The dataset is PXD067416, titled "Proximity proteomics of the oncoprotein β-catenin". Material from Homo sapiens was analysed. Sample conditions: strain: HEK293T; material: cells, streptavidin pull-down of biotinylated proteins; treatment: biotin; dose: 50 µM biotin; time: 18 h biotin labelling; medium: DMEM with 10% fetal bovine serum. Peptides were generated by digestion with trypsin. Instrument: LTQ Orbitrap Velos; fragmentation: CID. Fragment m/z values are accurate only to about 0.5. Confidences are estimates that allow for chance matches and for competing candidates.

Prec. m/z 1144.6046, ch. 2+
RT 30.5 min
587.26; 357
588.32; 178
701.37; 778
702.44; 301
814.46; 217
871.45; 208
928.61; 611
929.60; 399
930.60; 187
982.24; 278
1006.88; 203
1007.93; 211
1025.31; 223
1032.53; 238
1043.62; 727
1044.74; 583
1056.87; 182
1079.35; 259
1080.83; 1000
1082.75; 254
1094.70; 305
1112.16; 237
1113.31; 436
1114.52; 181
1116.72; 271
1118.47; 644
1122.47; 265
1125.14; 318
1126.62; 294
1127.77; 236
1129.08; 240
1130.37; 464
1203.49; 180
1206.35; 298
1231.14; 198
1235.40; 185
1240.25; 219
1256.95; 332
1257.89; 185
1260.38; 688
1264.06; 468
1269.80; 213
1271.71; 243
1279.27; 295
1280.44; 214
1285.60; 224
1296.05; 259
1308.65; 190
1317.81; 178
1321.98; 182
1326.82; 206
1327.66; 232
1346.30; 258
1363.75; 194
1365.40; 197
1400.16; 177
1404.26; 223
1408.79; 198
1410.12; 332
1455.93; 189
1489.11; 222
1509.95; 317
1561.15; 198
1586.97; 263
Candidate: LLLEVTYEAIVDGGINPDSLR picked at isotope +1 - possible
Precursor neutral mass: 2287.195 Da (M+1 peak)
Peak labels:
m/z 701.37: y6
m/z 1043.62: y10
m/z 928.61: y9
m/z 1044.74: y10 13C
m/z 929.60: y9 13C
m/z 587.26: y5
m/z 702.44: y6 13C
m/z 1586.97: b15
m/z 1032.53: b9
m/z 814.46: y7
m/z 871.45: y8
m/z 1326.82: y13
m/z 1455.93: y14 or b14-H2O
m/z 588.32: y5 13C